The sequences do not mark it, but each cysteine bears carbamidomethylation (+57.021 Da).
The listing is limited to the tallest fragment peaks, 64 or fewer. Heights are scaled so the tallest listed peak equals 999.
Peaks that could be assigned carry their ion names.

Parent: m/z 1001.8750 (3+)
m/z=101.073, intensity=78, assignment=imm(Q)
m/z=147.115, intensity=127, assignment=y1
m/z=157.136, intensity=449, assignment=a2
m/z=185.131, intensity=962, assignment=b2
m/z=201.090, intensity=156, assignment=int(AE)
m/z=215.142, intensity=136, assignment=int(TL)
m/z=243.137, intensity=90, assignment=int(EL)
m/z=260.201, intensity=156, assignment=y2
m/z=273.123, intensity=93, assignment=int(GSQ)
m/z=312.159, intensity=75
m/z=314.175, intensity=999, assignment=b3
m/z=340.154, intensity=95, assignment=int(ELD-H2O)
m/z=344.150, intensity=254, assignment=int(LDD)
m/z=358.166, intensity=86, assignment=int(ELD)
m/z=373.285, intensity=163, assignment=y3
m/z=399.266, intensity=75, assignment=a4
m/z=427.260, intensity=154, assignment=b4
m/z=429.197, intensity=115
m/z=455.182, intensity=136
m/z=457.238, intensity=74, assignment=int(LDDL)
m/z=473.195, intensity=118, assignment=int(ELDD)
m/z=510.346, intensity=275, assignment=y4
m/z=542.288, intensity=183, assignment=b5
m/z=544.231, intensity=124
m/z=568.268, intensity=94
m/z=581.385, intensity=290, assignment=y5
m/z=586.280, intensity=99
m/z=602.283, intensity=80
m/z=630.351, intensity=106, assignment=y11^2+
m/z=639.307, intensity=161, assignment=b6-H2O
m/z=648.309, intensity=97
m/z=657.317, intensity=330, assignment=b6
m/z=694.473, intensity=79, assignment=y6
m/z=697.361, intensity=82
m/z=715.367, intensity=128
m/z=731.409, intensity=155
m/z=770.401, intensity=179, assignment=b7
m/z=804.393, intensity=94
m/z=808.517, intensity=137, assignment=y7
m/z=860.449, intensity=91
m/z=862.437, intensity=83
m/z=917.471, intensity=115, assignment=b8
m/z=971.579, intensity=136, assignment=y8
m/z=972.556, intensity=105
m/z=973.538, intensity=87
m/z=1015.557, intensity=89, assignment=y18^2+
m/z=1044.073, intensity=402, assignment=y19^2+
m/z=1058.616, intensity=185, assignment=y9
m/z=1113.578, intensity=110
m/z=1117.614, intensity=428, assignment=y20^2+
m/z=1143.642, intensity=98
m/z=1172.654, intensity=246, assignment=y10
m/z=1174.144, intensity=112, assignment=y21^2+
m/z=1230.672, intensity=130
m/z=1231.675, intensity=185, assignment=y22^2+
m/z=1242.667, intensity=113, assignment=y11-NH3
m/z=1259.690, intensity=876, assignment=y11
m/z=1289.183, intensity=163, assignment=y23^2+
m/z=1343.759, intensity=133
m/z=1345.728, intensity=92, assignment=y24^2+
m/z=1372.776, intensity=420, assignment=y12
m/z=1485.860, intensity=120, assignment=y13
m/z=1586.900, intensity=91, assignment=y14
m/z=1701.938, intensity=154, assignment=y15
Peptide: LAELDDLFGSQIDTLISNSYNIAHLLK
Probability: 99%
PTMs: none
Elemental formula: C135H215N33O44
Mass error: +14.3 ppm
Cleavages seen: 23 of 26
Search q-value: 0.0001
Protein: Alanine dehydrogenase (ald, A0AAW9JKQ8)
Protein positions: 203-229
Organism: Carnobacterium maltaromaticum
Neutral mass: 3002.603 Da
Residues the ladder does not order: L1-A2, S10-I12

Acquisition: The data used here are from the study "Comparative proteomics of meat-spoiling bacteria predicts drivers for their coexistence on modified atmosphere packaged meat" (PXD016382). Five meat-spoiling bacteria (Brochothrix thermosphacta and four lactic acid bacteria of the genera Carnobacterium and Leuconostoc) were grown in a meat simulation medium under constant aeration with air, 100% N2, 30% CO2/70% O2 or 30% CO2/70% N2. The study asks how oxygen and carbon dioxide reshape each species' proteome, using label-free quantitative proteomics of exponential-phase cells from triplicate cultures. Sample details: material: bacterial cells; medium: meat simulation medium; time: exponential growth phase. The sample was digested using trypsin. Fragmentation: HCD; instrument: Q Exactive HF-X.